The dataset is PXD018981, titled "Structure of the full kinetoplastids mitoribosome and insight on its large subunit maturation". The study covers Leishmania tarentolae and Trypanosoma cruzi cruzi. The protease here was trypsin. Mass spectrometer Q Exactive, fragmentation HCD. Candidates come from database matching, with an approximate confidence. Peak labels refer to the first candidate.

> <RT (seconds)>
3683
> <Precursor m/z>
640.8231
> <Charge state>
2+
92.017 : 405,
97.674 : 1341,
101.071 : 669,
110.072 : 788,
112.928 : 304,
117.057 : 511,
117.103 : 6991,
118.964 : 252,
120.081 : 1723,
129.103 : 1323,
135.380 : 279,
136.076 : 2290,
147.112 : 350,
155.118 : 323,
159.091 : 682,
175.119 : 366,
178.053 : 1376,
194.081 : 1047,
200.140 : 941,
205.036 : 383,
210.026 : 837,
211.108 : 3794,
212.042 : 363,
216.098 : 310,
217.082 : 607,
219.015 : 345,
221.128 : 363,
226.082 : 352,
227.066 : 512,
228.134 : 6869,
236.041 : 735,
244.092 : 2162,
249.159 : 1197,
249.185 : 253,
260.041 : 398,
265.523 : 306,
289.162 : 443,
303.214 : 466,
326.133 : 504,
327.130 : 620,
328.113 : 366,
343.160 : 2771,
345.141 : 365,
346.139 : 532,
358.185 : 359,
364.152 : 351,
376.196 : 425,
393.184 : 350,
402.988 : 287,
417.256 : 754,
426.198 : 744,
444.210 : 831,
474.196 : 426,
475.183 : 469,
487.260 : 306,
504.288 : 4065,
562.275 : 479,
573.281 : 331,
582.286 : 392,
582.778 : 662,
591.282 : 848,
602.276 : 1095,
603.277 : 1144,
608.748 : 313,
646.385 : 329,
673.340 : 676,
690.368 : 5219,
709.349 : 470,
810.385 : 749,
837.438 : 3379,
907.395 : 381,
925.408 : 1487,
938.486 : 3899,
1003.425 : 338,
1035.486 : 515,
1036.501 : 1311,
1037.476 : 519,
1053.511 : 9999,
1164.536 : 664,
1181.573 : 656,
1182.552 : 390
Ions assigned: 101.071 imm Q, 120.081 imm F, 129.103 y1-H2O, 147.112 y1, 159.091 imm W, 200.140 a2, 211.108 b2-NH3, 216.098 internal-QD-CO, 217.082 internal-DT, 228.134 b2, 244.092 internal-QD, 303.214 y2, 326.133 b3-NH3, 327.130 internal-QDT-H2O, 343.160 b3, 345.141 internal-QDT, 346.139 internal-DTF-H2O, 358.185 internal-SNR, 364.152 internal-DTF, 417.256 y3, 426.198 b4-H2O, 444.210 b4, 487.260 y4-NH3, 504.288 y4, 582.286 y9-H2O++, 582.778 y9-NH3++, 591.282 b5, 673.340 y5-NH3, 690.368 y5, 837.438 y6, 938.486 y7, 1035.486 y8-H2O, 1053.511 y8, 1164.536 y9-NH3, 1181.573 y9
Suggested sequence: VQDTFWSNRK (0.99)
Modifications: none | Intensity explained: 63% | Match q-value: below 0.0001 | Precursor neutral mass: 1279.632 Da | Order not fixed by the main ion series: none